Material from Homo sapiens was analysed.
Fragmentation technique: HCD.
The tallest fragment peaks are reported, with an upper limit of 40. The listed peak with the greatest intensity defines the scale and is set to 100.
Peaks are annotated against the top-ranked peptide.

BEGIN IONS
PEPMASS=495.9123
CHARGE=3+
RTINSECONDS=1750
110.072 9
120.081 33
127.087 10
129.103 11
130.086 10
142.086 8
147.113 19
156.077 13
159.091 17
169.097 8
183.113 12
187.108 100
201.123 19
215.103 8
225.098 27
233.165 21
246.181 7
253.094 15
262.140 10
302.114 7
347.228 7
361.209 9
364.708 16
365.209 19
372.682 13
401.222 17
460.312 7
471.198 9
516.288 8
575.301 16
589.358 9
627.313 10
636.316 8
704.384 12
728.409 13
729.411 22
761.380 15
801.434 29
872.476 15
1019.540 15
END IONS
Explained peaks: 147.113 y1 +K, 246.181 y2 +V, 347.228 y3 +T, 460.312 y4 +L, 589.358 y5 +E, 704.384 y6 +D, 801.434 y7 +P, 401.222 y7^2, 872.476 y8 +A, 1019.540 y9 +F, 636.316 y11^2 +N[Deamidated]H, 215.103 b2 +DV, 129.103 y1-18, 130.086 y1-17, 627.313 y11-18^2, 187.108 a2, 169.097 int. AP, 183.113 int. TV-18, 201.123 int. TV, 225.098 int. N[Deamidated]H-28, 253.094 int. N[Deamidated]H, 471.198 int. N[Deamidated]HFA, 110.072 imm H, 120.081 imm F
Best hit: DVN[Deamidated]HFAPDELTVK (99%)
Molecular formula: C66H100N16O23 | Calculated mass: 1484.7147 Da | Share of listed intensity explained: 66% | Bond coverage: 10 of 12 | Protein's organism: Homo sapiens | Precursor neutral mass: 1484.715 Da